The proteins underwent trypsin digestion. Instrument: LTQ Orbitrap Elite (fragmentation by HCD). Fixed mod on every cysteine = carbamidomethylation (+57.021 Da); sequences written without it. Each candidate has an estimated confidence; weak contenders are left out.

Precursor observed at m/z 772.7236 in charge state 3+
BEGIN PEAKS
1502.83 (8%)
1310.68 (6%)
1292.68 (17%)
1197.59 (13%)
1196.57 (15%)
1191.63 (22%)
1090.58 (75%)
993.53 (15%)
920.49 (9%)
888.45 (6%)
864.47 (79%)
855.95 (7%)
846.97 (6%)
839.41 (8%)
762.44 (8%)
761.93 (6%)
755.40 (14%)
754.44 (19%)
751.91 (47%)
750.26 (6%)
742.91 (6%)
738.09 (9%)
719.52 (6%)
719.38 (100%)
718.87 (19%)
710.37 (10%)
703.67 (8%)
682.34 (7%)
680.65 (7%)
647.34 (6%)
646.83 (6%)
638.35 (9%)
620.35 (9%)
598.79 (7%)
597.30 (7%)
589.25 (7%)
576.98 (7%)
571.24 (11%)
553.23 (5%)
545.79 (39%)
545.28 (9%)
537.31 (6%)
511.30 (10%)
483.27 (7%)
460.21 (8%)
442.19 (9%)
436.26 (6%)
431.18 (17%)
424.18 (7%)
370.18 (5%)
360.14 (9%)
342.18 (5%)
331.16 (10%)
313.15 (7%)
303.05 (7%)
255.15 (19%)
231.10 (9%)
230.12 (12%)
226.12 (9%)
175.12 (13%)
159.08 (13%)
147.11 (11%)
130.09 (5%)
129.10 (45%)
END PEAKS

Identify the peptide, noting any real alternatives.
SAATEEPGAPLTTPPTLHGNQAR
Chance of being right: 99%
Runners-up: n/a

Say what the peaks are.
- b2, 159.08
- y1, 175.12
- internal-PGA, 226.12
- b3, 230.12
- internal-TE, 231.10
- b4-H2O, 313.15
- b4, 331.16
- internal-TEE, 360.14
- internal-ATEE, 431.18
- internal-PGAPL, 436.26
- b5-H2O, 442.19
- b5, 460.21
- internal-PGAPLT, 537.31
- y5, 545.28
- y10 2+, 545.79
- b6-H2O, 571.24
- b6, 589.25
- y6, 682.34
- y14 2+, 751.91
- y17-NH3 2+, 855.95
- y17 2+, 864.47
- y9, 993.53
- y10, 1090.58
- y11, 1191.63
- y12, 1292.68
- y14, 1502.83

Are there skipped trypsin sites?
The peptide contains none.

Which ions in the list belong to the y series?
y1, y5, y6, y9, y10, y11, y12, y14 and y17.